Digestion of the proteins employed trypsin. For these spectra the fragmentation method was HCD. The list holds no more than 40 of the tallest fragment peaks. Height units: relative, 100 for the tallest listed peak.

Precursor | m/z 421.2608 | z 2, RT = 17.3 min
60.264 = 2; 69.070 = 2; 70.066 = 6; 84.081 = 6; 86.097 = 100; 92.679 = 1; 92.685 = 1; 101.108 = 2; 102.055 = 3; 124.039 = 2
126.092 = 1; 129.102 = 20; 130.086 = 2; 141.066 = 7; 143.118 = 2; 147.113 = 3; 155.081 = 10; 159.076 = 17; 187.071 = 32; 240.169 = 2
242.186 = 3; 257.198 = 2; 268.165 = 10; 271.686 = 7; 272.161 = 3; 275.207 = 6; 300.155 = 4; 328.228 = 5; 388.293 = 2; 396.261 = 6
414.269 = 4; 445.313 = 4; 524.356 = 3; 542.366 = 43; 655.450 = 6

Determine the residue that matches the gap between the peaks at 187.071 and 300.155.
gap=113.084; residue=leucine or isoleucine (L/I); residue mass=113.084

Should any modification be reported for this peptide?
Modifications to report: none.

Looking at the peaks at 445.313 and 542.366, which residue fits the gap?
The separation is 97.053, consistent with proline (P) at residue mass 97.053.

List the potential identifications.
GEIPGLKK [0.99]

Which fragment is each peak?
immonium P = 70.066 | immonium K-NH3 = 84.081 | immonium L/I = 86.097 | immonium K = 101.108 | immonium E = 102.055 | y1-H2O = 129.102 | y1-NH3 = 130.086 | y1 = 147.113 | internal-PG = 155.081 | a2 = 159.076 | b2 = 187.071 | internal-LK = 242.186 | y2-H2O = 257.198 | internal-IPG = 268.165 | y5(2+) = 271.686 | a3 = 272.161 | y2 = 275.207 | b3 = 300.155 | y6(2+) = 328.228 | y3 = 388.293 | internal-PGLK = 396.261 | y4 = 445.313 | y5 = 542.366 | y6 = 655.450

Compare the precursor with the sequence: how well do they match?
Error +0.2 ppm vs. calculated m/z 421.2607.

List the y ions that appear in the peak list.
y1, y2, y3, y4, y5 and y6.

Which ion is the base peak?
mz=86.097; ion=immonium L/I; description=the immonium ion of leucine or isoleucine

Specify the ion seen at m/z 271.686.
m/z: 271.686 | Ion: y5(2+) | Description: the last 5 residues (PGLKK), charge 2+